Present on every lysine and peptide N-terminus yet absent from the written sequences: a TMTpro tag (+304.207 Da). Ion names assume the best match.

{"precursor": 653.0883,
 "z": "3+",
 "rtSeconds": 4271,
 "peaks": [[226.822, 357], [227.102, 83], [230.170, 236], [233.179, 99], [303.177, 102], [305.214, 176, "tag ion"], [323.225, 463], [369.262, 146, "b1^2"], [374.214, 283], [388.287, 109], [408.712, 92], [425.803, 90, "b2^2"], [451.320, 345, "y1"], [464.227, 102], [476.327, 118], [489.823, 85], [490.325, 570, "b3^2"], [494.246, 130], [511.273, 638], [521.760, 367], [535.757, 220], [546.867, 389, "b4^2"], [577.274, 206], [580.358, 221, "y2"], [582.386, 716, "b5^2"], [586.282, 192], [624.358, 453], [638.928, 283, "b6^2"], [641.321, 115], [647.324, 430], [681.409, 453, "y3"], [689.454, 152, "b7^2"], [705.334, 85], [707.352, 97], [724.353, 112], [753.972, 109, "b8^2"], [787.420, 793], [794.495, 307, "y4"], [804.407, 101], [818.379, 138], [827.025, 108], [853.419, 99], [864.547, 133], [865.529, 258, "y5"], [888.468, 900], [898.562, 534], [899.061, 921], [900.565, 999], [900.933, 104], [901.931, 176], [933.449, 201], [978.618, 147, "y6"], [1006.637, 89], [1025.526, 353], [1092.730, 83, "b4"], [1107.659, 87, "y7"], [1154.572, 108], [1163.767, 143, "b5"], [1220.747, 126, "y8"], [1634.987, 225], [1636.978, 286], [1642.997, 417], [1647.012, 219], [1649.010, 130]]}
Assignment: KLELALTEK, near certain, 99%
Calculated monoisotopic mass: 1956.2441 Da; Precursor error: -0.5 ppm; Backbone bonds with an ion: 8 of 8; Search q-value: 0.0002; Source protein: Adenylosuccinate synthetase (purA, Q6MN06); Residues: 161-169

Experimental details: The sample originates from Bdellovibrio bacteriovorus HD100. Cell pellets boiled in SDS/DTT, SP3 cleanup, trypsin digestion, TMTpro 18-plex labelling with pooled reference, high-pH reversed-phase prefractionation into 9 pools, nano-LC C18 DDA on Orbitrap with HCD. Sample details: strain: HD100 and K-12 MG1655; material: cell pellet; genotype: wild type; medium: Ca/HEPES buffer. Proteins were cut into peptides with trypsin. These spectra were measured on Orbitrap Fusion Lumos.